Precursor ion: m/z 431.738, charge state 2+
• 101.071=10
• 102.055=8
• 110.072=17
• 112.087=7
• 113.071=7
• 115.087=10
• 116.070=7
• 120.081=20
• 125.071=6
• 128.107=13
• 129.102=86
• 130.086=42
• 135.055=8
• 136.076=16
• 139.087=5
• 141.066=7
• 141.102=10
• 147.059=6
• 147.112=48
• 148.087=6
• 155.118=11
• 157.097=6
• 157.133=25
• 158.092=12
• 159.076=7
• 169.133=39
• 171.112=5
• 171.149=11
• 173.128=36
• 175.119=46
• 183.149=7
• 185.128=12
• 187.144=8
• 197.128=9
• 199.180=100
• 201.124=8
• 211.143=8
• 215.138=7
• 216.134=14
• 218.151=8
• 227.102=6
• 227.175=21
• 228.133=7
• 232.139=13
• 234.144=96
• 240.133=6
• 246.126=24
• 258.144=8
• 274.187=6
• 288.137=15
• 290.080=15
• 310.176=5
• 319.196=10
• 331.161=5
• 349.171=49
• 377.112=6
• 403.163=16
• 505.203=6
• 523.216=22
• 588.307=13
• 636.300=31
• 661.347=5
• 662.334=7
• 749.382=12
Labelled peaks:
  199.180 a2
  129.102 y1-18
  147.112 y1
  130.086 y1-17
  636.300 y6
  227.175 b2
  588.307 b5
  749.382 y7
  258.144 y3-17
ID: ILVM[Oxidation]DAGK (prob. 95%)
Mods: oxidation on M4
Chemical formula: C37H67N9O12S
Explained intensity: 32%
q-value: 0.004
Order not shown by the fragments: V3-D5, A6-G7

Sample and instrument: Protein digestion was performed with trypsin. Note that the data were acquired on Q Exactive with HCD fragmentation.